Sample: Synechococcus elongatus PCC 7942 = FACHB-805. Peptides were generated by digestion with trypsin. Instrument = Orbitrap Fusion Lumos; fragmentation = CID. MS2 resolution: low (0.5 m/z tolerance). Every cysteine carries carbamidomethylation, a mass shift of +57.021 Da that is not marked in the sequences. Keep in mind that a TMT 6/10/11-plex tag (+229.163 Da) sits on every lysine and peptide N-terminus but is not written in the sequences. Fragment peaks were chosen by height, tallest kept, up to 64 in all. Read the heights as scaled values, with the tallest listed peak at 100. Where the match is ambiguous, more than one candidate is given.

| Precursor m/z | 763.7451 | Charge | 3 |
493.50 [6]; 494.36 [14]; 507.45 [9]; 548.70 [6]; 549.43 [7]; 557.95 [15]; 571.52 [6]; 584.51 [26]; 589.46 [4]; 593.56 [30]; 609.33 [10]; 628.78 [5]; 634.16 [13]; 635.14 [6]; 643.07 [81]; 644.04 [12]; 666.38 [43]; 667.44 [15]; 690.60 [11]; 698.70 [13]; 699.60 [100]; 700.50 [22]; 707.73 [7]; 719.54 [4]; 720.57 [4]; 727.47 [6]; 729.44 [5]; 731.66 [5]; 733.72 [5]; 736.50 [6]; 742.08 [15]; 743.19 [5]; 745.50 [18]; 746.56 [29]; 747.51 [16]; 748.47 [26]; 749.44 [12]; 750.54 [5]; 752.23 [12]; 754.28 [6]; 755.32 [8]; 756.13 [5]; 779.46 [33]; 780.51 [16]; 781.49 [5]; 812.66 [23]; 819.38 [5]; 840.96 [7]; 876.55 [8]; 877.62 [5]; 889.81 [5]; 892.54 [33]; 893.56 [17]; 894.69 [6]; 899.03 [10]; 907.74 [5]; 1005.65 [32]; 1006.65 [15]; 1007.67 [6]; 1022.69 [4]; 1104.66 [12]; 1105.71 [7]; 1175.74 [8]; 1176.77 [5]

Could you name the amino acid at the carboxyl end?
Arginine, R.

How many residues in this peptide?
The peptide is 19 residues long.

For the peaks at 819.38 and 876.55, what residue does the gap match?
A gap of 57.17 fits glycine (G), residue mass 57.02.

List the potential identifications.
  QFQDAGHTAVLIIGDFTAR (99%)

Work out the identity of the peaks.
{"y4+": 494.36, "b7++": 507.45, "b8++": 557.95, "b9-H2O++": 584.51, "b9++": 593.56, "y5+": 609.33, "b10++": 643.07, "y6+": 666.38, "y6+ isotope": 667.44, "b11-H2O++": 690.60, "b11++": 699.60, "b4+": 748.47, "b4+ isotope": 749.44, "y7+": 779.46, "y7+ isotope": 780.51, "b13++": 812.66, "b5+": 819.38, "b14++": 840.96, "b6+": 876.55, "b6+ isotope": 877.62, "y8+": 892.54, "y8+ isotope": 893.56, "y9+": 1005.65, "y9+ isotope": 1006.65, "b17++": 1022.69, "y10+": 1104.66, "y10+ isotope": 1105.71, "y11+": 1175.74, "y11+ isotope": 1176.77}

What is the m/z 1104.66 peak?
The ion at m/z 1104.66 is y10+, corresponding to the last 10 residues (VLIIGDFTAR), charge 1+.

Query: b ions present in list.
b4, b5, b6, b7, b8, b9, b10, b11, b13, b14 and b17.